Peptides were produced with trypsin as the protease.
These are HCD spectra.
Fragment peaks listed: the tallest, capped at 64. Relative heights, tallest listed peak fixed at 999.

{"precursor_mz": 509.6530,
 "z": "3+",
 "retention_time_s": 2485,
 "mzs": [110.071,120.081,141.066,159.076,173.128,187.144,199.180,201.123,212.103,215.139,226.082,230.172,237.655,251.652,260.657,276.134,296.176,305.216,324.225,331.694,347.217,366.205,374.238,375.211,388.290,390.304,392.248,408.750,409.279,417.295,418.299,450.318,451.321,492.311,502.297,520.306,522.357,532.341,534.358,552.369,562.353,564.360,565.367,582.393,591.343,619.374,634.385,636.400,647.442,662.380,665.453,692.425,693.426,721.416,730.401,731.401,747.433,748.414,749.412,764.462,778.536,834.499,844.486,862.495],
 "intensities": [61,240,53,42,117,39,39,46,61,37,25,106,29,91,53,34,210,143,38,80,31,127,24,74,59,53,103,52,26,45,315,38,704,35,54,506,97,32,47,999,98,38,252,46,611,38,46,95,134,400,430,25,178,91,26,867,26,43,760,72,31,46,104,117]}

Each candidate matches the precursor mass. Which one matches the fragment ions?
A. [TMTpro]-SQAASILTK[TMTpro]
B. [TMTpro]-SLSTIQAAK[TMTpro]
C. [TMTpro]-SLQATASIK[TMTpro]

A; [TMTpro]-SQAASILTK[TMTpro].

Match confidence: 99%
Fragment annotation: AS-H2O internal at 141.07, AS internal at 159.08, SI-CO internal at 173.13, LT-CO internal at 187.14, SI internal at 201.12, LT internal at 215.14, whole tag at 305.22, y_3-H2O++ at 324.23, b_1 at 392.25, y_1 at 451.32, a_2 at 492.31, b_2-H2O at 502.30, b_2 at 520.31, y_2-H2O at 534.36, y_2 at 552.37, b_3 at 591.34, a_4 at 634.39, y_3-H2O at 647.44, b_4 at 662.38, y_3 at 665.45, a_5 at 721.42, b_5-H2O at 731.40, b_5 at 749.41, y_4 at 778.54, a_6 at 834.50, b_6-H2O at 844.49, b_6 at 862.50